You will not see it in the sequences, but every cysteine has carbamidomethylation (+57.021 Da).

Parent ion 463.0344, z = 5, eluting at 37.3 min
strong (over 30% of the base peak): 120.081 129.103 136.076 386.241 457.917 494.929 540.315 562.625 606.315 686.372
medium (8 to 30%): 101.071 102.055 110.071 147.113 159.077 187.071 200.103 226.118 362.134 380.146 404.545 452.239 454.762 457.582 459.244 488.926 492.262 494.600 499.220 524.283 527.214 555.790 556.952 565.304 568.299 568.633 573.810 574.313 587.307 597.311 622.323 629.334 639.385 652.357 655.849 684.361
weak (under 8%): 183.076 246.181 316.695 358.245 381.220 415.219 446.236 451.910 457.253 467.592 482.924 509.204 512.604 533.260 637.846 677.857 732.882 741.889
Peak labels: 147.113 y1 | 316.695 y6^2+ | 381.220 y7^2+ | 573.810 y10^2+ | 637.846 y11^2+ | 686.372 y12^2+ | 457.917 y12^3+ | 524.283 y14^3+ | 562.625 y15^3+ | 380.146 b3 | 527.214 b4 | 129.103 y1-18 | 565.304 y10-17^2+ | 629.334 y11-17^2+ | 677.857 y12-17^2+ | 741.889 y13-17^2+ | 362.134 b3-18 | 509.204 b4-18 | 102.055 a1 | 499.220 a4 | 159.077 int DA-28 | 187.071 int DA | 200.103 int AQ | 226.118 int QP | 101.071 imm(Q) | 120.081 imm(F) | 136.076 imm(Y)
Putative peptide: ESYFVDAQPQQKEEGSKGRK 99%
Mods: none
Formula: C99H155N29O35
Theoretical neutral mass: 2310.1240 Da
Precursor error: +5.0 ppm
Matched intensity: 52%
Order taken from the database: E1-Y3, A7-Q8, Q11-E13, G15-R19

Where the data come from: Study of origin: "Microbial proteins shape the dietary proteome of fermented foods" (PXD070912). Conditions of this sample: material: tempeh; extract: SDS lysate, S-Trap tryptic peptides. The proteins had been digested by trypsin. Instrument: Orbitrap Exploris 480, HCD.